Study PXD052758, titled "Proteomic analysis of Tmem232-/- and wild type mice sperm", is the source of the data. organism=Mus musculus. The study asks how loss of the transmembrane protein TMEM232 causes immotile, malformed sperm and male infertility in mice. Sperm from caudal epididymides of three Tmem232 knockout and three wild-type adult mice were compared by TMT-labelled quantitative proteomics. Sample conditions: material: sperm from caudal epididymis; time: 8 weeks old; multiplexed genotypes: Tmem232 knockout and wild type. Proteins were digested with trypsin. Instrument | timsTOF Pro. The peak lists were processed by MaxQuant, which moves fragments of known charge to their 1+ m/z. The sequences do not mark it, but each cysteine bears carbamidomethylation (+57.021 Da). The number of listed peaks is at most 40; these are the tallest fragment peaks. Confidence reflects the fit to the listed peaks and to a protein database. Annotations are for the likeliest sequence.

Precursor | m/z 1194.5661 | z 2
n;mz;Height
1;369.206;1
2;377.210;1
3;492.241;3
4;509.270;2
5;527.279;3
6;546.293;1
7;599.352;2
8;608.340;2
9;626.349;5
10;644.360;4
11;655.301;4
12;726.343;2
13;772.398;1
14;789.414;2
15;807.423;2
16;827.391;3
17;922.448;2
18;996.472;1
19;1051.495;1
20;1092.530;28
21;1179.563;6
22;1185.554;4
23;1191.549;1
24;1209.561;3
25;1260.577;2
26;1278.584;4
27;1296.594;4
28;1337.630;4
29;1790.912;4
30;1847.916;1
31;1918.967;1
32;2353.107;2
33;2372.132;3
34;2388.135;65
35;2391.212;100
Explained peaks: [(377.21, "y3"), (492.24, "y4"), (527.28, "b6-H2O"), (626.35, "b7-H2O"), (644.36, "b7"), (655.30, "y5"), (726.34, "y6"), (789.41, "b8-H2O"), (807.42, "b8"), (827.39, "y7"), (922.45, "b9"), (1051.50, "b10"), (1092.53, "y10"), (1179.56, "y11"), (1185.55, "prec-H2O 2+"), (1191.55, "b12-H2O"), (1209.56, "b12"), (1278.58, "b13-H2O"), (1296.59, "b13"), (1337.63, "y13")]
Likeliest peptide: TVSVSAVYDEGTSPPATAYDTTR
Confidence: 99%
Lower-ranked matches: -
Cleavages seen: 11 of 22
Protein: Collagen alpha-1(XII) chain (Col12a1, Q60847)
Measured neutral mass: 2387.118 Da
Peptide ends: one end was not made by the enzyme
Residues the ladder does not order: T1-V7, G11-T12, P14-A16, T21-R23